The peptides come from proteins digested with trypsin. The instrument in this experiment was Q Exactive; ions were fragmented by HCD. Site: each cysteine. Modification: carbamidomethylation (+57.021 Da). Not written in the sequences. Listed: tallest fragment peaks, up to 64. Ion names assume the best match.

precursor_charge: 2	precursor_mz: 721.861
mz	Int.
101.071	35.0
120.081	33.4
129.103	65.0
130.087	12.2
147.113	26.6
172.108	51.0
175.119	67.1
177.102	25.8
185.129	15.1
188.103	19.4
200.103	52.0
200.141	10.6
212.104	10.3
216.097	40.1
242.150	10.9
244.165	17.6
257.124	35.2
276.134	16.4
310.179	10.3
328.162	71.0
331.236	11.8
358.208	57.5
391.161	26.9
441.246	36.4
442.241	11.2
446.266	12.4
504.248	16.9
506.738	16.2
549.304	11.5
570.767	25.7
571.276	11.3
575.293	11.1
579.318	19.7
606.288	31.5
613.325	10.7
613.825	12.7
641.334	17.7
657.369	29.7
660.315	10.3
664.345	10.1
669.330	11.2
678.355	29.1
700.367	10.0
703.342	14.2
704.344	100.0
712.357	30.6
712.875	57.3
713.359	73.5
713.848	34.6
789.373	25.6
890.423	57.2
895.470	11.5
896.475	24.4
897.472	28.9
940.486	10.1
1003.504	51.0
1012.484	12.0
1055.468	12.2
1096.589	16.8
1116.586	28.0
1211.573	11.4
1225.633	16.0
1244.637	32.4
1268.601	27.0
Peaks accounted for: 713.359 [precursor-NH3++] | 175.119 [y1] | 101.071 [imm Q] | 606.288 [y10-H2O++] | 1268.601 [b11] | 641.334 [b6] | 504.248 [b9-H2O++] | 1211.573 [y10-H2O] | 442.241 [b4]
Proposed sequence: RGVEAQPWTQDR
Certainty: very likely
Elemental formula: C61H95N21O20 | Monoisotopic mass: 1441.7062 Da | Bonds covered: 3 of 11 | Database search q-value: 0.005 | Precursor neutral mass: 1441.707 Da | Stretches of unproven order: R1-E4, A5-Q6, P7-D11